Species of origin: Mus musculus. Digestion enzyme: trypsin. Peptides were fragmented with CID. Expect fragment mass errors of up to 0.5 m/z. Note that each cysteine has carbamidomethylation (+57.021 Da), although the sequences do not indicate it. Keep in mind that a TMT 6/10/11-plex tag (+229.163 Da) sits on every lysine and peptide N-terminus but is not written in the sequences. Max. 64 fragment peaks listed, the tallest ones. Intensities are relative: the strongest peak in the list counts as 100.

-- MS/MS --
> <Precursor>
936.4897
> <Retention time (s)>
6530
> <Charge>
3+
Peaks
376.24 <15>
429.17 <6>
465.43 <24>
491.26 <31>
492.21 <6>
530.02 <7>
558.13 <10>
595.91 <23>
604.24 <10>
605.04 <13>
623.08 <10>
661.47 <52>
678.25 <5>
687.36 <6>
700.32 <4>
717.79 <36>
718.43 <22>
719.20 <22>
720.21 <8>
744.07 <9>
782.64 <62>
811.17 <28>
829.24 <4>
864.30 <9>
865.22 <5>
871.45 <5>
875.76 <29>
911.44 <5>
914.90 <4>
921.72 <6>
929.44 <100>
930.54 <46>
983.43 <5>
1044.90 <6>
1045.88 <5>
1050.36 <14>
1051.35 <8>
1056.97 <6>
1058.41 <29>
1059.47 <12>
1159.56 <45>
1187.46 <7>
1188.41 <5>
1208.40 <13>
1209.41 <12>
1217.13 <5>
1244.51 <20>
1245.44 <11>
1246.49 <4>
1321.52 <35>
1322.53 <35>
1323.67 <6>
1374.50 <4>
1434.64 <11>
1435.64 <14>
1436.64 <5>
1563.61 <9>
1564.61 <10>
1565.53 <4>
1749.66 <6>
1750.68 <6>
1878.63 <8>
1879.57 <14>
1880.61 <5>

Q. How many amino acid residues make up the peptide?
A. It has 20 residues.

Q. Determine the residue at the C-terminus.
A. K, lysine.

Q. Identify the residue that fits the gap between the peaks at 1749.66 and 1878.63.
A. The residue mass of glutamate (E) is 129.04, which matches the gap of 128.97.

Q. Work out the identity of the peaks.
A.
929.44: y6
782.64: b11^2+
661.47: b9^2+
930.54: y6 M+1
1159.56: b18^2+
717.79: b10^2+
1321.52: b9
1322.53: b9 M+1
491.26: y2
1058.41: y7
875.76: b13^2+
811.17: b12^2+
465.43: y6^2+
719.20: y4
1244.51: y9
376.24: y1
1050.36: b6
1208.40: b8
1059.47: y7 M+1
1209.41: b8 M+1
1245.44: y9 M+1
1434.64: b10
1564.61: b11 M+1
604.24: y3
1563.61: b11
864.30: b5
744.07: y11^2+
1878.63: b14
720.21: y4 M+1
1051.35: b6 M+1
1187.46: y8
1750.68: b13 M+1
1749.66: b13
492.21: y2 M+1
1044.90: b16^2+
687.36: y10^2+
1188.41: y8 M+1
911.44: y6-H2O
865.22: b5 M+1
678.25: b4

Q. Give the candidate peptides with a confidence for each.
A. VGEYWWSAILEGEEPIDIDK, almost certain, 99%

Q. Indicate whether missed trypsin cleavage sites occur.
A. No missed cleavages.